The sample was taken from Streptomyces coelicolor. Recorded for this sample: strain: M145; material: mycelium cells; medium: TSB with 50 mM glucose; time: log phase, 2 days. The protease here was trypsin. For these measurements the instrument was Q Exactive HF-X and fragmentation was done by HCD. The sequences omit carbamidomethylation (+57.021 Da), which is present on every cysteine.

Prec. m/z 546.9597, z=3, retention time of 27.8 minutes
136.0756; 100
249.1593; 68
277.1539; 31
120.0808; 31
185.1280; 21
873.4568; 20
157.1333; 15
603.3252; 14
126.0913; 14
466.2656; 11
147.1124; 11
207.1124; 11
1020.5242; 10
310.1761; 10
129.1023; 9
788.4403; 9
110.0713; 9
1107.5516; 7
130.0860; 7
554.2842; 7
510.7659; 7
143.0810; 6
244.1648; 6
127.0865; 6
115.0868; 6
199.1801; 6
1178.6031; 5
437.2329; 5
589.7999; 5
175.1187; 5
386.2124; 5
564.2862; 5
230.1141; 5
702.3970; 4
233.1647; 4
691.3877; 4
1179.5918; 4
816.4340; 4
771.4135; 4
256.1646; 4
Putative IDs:
  YLLAASFGNVHGVYK 99%
PTMs: none
Chemical formula: C78H115N19O20
Theoretical neutral mass: 1637.8566 Da
Error: +0.4 ppm
Bond coverage: 11 of 14
Protein match: Fructose-bisphosphate aldolase (fba, Q9X8R6)
Position in protein: 202-216
Observed mass: 1637.857 Da
Ion assignments:
110.0713  immonium H
115.0868  int(AA-CO)
120.0808  immonium F
129.1023  y1-H2O
130.0860  y1-NH3
136.0756  immonium Y
143.0810  int(AA)
147.1124  y1
157.1333  int(LA-CO)
185.1280  int(LA)
230.1141  int(AAS)
249.1593  a2
256.1646  int(LAA)
277.1539  b2
310.1761  y2
437.2329  y8++
466.2656  y4
510.7659  y9++
554.2842  y10++
589.7999  y11++
603.3252  y5
702.3970  y6
816.4340  y7
873.4568  y8
1020.5242  y9
1107.5516  y10
1178.6031  y11